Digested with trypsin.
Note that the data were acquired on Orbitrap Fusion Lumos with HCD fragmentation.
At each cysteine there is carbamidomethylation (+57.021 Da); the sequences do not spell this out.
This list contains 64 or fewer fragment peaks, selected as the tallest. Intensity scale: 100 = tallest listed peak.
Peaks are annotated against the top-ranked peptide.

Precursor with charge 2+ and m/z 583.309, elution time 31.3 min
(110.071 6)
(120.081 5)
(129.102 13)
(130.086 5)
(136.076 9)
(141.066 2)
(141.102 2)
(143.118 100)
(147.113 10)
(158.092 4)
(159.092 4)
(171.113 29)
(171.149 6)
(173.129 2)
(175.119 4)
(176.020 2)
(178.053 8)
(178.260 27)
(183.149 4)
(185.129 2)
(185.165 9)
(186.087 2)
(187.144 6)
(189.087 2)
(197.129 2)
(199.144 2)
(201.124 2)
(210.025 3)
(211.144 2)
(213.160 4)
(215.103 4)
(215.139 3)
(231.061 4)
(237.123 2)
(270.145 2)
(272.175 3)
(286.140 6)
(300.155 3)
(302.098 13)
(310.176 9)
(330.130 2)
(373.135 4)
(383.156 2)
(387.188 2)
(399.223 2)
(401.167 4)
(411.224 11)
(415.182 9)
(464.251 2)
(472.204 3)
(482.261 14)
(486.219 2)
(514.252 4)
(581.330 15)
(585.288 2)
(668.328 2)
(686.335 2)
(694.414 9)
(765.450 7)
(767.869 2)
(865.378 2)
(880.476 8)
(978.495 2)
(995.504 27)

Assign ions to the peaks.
{"y1": 147.113, "y2": 310.176, "y3": 411.224, "y4": 482.261, "y5": 581.330, "y6": 694.414, "y7": 765.450, "y8": 880.476, "y9": 995.504, "b2": 171.113, "b3": 286.140, "b4": 401.167, "b5": 472.204, "b6": 585.288, "y1-H2O": 129.102, "y1-NH3": 130.086, "y4-H2O": 464.251, "b4-H2O": 383.156, "a2": 143.118, "int AI": 185.129, "int IV-CO": 185.165, "int IV": 213.160, "int VD": 215.103, "int DD": 231.061, "int DAI": 300.155, "int DDA": 302.098, "int VDD": 330.130, "int DAIV": 399.223, "int DDAI": 415.182, "Imm-Y": 136.076}

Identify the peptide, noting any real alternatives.
AVDDAIVATYK
Posterior probability: 99%

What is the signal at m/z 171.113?
What appears at m/z 171.113 is b2, namely the first 2 residues (AV), charge 1+.

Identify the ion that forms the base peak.
The peak at m/z 143.118 comes from a2, that is, the first 2 residues (AV), charge 1+, minus CO.